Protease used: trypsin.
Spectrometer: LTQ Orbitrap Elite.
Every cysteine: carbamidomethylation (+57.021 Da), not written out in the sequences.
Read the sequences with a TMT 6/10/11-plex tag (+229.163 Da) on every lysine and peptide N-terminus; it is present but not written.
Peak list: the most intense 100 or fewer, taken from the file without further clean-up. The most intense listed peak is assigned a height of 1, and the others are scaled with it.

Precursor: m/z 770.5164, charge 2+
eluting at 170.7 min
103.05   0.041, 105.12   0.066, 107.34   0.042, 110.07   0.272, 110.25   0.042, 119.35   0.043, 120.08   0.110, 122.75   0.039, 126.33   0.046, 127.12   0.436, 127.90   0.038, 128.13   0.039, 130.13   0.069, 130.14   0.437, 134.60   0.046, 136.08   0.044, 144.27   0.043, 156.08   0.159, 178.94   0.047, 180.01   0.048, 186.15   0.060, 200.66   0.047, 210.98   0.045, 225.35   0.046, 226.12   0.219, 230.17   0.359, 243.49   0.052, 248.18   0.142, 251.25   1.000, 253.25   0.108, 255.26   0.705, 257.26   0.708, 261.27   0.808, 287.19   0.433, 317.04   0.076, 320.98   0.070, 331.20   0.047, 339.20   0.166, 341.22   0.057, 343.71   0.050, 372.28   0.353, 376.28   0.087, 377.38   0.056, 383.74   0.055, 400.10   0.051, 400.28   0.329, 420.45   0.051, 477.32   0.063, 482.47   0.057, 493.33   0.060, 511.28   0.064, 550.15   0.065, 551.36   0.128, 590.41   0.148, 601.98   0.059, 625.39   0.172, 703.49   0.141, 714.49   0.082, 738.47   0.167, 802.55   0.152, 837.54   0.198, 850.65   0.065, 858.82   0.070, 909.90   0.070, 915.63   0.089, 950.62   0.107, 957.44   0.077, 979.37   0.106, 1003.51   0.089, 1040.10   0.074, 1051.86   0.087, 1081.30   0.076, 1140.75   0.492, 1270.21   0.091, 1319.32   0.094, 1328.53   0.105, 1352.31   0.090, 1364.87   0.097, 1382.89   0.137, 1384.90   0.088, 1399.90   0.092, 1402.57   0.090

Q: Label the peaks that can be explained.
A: 376.28 [y1]; 477.32 [y2]; 590.41 [y3]; 703.49 [y4]; 802.55 [y5]; 915.63 [y6]; 1140.75 [y8]; 287.19 [b1]; 400.28 [b2]; 625.39 [b4]; 738.47 [b5]; 837.54 [b6]; 950.62 [b7]; 372.28 [a2]; 339.20 [internal-IPQ]; 341.22 [internal-QIV]; 551.36 [internal-PQIVL]; 230.17 [cleaved tag]; 127.12 [reporter]; 128.13 [reporter]; 130.13 [reporter]; 130.14 [reporter]

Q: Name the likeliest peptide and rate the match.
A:
* GIPQIVLLTK, probability 90%
* GIPQLVLLTK, probability 5%

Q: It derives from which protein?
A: TLDc domain-containing protein (MGAL_10B052425, A0A8B6F1M5), residues 383 to 392 (shared; other genes: 2).

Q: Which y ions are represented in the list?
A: y1, y2, y3, y4, y5, y6 and y8.

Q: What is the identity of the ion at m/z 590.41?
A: m/z: 590.41 | Ion: y3 | Description: the last 3 residues (LTK), charge 1+